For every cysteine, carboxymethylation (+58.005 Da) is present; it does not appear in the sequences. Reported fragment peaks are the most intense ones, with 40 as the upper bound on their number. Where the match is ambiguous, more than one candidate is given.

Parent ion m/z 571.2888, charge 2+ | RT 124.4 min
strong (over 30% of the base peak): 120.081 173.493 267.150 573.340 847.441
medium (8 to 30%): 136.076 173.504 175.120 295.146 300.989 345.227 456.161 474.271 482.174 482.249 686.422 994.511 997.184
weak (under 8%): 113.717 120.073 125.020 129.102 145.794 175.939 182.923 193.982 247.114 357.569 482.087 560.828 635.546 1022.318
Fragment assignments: y1 (175.120) | y3 (345.227) | y4 (474.271) | y5 (573.340) | y6 (686.422) | y7 (847.441) | y8 (994.511) | b2 (295.146) | b3 (456.161) | a2 (267.150) | F immonium (120.081)
First choice: FFCIVEGLR
Confidence in the match: confident, 99%
Modifications: only the fixed ones | Formula: C53H80N12O14S | Theoretical neutral mass: 1140.5638 Da | Error: -0.6 ppm | Share of listed intensity explained: 60% | Bond coverage: 7 of 8 | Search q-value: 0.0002 | Protein: Protein diaphanous homolog 3 (DIAPH3, Q9NSV4) | Position in protein: 323-331 | Measured neutral mass: 1140.563 Da | Residues whose order the peaks leave open: G7-L8

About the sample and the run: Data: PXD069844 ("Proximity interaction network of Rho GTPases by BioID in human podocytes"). The specimen is from Homo sapiens. Conditions of this sample: material: immortalized podocytes, streptavidin pulldown; treatment: BioID bait Rac1; genotype: nucleotide-free mutant. The proteins were cleaved with trypsin. Data acquired on Orbitrap Fusion.